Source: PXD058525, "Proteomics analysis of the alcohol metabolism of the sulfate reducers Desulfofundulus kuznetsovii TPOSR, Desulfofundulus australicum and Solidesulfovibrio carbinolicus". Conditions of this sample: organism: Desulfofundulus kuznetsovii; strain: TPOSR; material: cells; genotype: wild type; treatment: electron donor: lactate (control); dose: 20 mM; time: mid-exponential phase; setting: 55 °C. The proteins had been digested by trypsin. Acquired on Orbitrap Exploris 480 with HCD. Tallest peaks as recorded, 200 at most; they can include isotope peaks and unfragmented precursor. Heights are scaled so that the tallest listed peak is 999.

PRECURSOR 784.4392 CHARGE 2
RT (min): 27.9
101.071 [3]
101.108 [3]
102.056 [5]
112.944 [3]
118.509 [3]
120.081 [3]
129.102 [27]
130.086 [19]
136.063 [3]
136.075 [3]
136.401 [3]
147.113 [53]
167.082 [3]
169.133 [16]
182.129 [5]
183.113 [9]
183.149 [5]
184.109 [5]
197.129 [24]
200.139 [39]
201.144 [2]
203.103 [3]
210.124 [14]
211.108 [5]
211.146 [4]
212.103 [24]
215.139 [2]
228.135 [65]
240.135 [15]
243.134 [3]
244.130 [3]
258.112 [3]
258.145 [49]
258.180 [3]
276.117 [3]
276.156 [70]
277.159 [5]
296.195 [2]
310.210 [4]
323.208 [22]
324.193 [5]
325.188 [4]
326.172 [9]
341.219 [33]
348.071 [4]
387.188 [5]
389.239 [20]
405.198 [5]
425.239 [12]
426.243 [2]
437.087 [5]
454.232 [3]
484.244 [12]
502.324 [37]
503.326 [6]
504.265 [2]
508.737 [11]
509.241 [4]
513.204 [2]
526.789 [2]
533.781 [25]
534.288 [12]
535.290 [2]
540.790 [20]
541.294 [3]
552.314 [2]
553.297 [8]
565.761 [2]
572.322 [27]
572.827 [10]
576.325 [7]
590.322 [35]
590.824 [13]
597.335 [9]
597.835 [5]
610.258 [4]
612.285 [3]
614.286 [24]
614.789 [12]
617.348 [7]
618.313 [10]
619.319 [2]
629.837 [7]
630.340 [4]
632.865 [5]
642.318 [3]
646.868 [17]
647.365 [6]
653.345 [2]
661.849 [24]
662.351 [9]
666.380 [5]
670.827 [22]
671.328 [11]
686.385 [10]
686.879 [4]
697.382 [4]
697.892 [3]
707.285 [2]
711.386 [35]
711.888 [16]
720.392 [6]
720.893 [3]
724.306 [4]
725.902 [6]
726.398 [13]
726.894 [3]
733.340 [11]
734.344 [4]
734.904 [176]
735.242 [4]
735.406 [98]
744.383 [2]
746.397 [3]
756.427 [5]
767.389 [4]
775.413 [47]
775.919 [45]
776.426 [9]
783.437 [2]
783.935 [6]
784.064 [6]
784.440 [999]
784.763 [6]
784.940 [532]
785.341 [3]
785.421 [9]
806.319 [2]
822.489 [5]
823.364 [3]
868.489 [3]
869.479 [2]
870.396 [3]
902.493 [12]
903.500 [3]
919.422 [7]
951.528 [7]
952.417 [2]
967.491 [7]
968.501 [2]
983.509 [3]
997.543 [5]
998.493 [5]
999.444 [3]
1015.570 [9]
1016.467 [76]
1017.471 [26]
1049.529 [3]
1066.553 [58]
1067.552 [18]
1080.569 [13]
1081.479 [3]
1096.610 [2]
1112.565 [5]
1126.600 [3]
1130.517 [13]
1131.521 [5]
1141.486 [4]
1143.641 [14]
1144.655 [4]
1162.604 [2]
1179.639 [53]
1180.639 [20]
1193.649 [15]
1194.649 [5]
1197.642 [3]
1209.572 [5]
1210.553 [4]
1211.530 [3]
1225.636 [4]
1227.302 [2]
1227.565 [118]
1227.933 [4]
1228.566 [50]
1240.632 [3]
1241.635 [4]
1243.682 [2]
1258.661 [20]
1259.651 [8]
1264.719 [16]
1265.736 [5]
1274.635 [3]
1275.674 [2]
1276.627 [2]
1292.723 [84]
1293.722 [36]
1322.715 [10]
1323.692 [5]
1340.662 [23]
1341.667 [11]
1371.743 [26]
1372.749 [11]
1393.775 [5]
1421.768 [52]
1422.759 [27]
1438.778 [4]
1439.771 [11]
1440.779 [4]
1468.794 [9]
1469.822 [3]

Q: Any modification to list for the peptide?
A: The answer is no.

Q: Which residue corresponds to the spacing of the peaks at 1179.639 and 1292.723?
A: The step is 113.084; leucine or isoleucine (L/I) has residue mass 113.084 and matches it.

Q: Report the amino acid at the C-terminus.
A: K, that is, lysine.

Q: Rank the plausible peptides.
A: VPLDQIREDLIEK
Estimated confidence: 99%

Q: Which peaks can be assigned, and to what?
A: 147.113 y1+, 276.156 y2+, 389.239 y3+, 502.324 y4+, 617.348 y5+, 746.397 y6+, 902.493 y7+, 1015.570 y8+, 1143.641 y9+, 572.322 y9++, 1258.661 y10+, 629.837 y10++, 1371.743 y11+, 686.385 y11++, 1468.794 y12+, 734.904 y12++, 197.129 b2+, 310.210 b3+, 425.239 b4+, 553.297 b5+, 666.380 b6+, 822.489 b7+, 951.528 b8+, 1066.553 b9+, 533.781 b9++, 1179.639 b10+, 590.322 b10++, 1292.723 b11+, 646.868 b11++, 1421.768 b12+, 711.386 b12++, 129.102 y1-H2O+, 130.086 y1-NH3+, 258.145 y2-H2O+, 1126.600 y9-NH3+, 1241.635 y10-NH3+, 725.902 y12-H2O++, 726.398 y12-NH3++, 1049.529 b9-NH3+, 1162.604 b10-NH3+, 169.133 a2+, 1264.719 a11+, 1393.775 a12+, 784.440 precursor++, 183.149 internal PL-CO, 211.146 internal PL, 215.139 internal IE-CO, 243.134 internal IE, 326.172 internal PLD, 454.232 internal PLDQ, 101.071 imm. Q, 101.108 imm. K, 102.056 imm. E, 277.159 y2+ M+1, 426.243 b4+ M+1, 503.326 y4+ M+1, 572.827 y9++ M+1, 590.824 b10++ M+1, 630.340 y10++ M+1, 647.365 b11++ M+1, 711.888 b12++ M+1, 726.894 y12-NH3++ M+1, 735.406 y12++ M+1, 784.940 precursor++ M+1, 903.500 y7+ M+1, 1067.552 b9+ M+1, 1180.639 b10+ M+1, 1293.722 b11+ M+1, 1372.749 y11+ M+1

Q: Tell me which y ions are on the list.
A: y1, y2, y3, y4, y5, y6, y7, y8, y9, y10, y11 and y12.

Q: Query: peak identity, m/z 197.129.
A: Identity of m/z 197.129: b2+ - the first 2 residues (VP), charge 1+.

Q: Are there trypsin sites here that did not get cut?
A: 1 skipped, after R7.